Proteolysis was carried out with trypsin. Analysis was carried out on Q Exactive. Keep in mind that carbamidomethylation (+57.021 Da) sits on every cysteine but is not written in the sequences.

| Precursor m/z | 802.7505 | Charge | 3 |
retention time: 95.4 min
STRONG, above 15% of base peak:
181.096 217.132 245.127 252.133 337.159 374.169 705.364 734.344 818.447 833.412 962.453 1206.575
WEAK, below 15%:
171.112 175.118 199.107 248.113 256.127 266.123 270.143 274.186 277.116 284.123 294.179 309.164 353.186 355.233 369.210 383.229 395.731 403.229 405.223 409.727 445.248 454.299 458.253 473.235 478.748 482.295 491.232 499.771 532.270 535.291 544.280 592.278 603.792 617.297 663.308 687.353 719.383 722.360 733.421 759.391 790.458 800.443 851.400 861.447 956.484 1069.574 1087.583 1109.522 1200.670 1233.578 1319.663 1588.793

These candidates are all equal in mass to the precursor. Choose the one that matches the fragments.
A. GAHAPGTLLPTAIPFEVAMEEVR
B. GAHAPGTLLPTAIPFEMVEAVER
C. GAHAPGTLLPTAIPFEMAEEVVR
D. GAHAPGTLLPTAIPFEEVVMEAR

A fits best. The b and y ions that match come to 24 for A, 20 for B, 20 for C and 19 for D.

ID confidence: 99%
Fragment annotation:
171.112 internal VA
175.118 y1
181.096 internal PT-H2O
199.107 internal PT
217.132 internal PF-CO
245.127 internal PF
248.113 b3-H2O
252.133 internal PTA-H2O
256.127 internal PGT
266.123 b3
270.143 internal PTA
274.186 y2
277.116 internal FE
309.164 a4
337.159 b4
353.186 b8^2
369.210 internal PGTL
374.169 internal PFE
383.229 internal LPTA
403.229 y3
409.727 b9^2
458.253 b10^2
473.235 internal PFEV
482.295 internal PGTLL
491.232 b6
499.771 b11-H2O^2
532.270 y4
535.291 b12-H2O^2
592.278 b7
603.792 y10^2
663.308 y5
687.353 b8-H2O
705.364 b8
734.344 y6
790.458 a9
800.443 b9-H2O
818.447 b9
833.412 y7
962.453 y8
1069.574 b12-H2O
1087.583 b12
1109.522 y9
1200.670 b13
1206.575 y10
1319.663 y11
1588.793 y14